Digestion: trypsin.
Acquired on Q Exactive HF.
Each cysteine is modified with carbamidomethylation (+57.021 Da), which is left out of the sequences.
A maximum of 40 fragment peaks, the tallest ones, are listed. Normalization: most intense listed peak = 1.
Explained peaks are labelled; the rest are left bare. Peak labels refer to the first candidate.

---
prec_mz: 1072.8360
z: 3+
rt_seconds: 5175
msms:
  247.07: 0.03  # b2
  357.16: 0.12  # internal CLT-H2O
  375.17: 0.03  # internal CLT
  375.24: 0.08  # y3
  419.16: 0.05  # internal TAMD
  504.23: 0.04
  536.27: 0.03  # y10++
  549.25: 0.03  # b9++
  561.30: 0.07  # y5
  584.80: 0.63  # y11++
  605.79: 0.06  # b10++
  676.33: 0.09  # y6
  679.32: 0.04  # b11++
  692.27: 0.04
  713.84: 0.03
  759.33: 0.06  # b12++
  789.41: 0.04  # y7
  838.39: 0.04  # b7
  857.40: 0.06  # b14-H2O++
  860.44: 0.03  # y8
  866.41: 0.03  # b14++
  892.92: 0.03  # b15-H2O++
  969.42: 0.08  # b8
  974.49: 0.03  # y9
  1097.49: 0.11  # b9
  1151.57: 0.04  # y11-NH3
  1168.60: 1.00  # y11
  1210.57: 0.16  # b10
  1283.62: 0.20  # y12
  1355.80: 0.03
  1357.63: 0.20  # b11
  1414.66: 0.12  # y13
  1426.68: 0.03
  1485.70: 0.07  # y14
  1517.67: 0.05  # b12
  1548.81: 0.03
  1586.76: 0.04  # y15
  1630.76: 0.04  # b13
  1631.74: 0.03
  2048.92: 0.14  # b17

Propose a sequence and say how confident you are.
* DMVQNHLMQLFCLTAMDPPNAIDADSIR 99%